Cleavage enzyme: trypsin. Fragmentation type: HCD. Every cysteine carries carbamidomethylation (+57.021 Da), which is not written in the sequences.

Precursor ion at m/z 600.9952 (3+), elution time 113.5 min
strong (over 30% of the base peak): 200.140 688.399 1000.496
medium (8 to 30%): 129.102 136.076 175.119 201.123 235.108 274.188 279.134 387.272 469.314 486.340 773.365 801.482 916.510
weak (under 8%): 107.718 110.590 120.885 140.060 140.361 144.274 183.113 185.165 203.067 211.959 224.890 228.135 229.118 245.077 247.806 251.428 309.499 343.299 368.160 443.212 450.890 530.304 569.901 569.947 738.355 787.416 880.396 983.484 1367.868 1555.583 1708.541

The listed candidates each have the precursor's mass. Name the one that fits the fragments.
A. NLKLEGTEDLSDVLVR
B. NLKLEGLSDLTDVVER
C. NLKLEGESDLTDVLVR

A fits best.

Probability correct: 99%
Assignments:
* 175.119 = y(1)
* 183.113 = int. LS-H2O
* 200.140 = a(2)
* 201.123 = int. LS
* 203.067 = int. SD
* 228.135 = b(2)
* 229.118 = int. DL
* 245.077 = int. ED
* 274.188 = y(2)
* 387.272 = y(3)
* 469.314 = b(4)
* 486.340 = y(4)
* 688.399 = y(6)
* 801.482 = y(7)
* 916.510 = y(8)
* 1000.496 = b(9)